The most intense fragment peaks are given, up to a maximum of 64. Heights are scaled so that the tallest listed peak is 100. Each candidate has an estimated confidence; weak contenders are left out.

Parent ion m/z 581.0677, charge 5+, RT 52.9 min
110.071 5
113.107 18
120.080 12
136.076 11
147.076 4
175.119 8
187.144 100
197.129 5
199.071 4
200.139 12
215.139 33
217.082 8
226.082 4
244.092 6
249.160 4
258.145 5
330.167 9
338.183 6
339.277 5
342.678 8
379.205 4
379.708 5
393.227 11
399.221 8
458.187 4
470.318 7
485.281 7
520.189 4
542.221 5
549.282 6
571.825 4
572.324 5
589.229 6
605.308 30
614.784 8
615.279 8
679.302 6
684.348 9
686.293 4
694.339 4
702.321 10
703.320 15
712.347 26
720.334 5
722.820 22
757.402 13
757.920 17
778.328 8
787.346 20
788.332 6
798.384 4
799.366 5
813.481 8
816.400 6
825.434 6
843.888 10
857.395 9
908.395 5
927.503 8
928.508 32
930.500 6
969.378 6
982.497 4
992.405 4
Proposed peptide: ISHPNYISSSEIESEFSHHDPDFAR
Confidence: secure
Mods: none
Molecular formula: C127H181N35O44
Theoretical neutral mass: 2900.3002 Da
Mass error: +0.7 ppm
Intensity explained: 39%
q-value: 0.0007
Precursor neutral mass: 2900.302 Da
Peak identities: {"175.12": "y1+", "393.23": "y3+", "605.31": "y5+", "720.33": "y6+", "857.40": "y7+", "614.78": "y10++", "679.30": "y11++", "722.82": "y12++", "787.35": "y13++", "843.89": "y14++", "908.40": "y15++", "338.18": "b3+", "549.28": "b5+", "712.35": "b6+", "825.43": "b7+", "702.32": "y6-H2O+", "703.32": "y6-NH3+", "778.33": "y13-H2O++", "694.34": "b6-H2O+", "684.35": "a6+", "330.17": "internal SEI", "110.07": "imm. H", "120.08": "imm. F", "136.08": "imm. Y"}

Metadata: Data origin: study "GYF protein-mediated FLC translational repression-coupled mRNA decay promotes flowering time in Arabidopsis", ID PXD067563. The sample derives from Arabidopsis thaliana. Conditions of this sample: material: seedlings; time: 1 week old; genotype: gyf-1 complemented with pGYF1-GYF1-GFP; treatment: GFP-Trap pull-down; extract: GFP-Trap immunoprecipitate, on-bead digest. The protease here was trypsin. Spectra were acquired by HCD fragmentation; the instrument was Orbitrap Eclipse.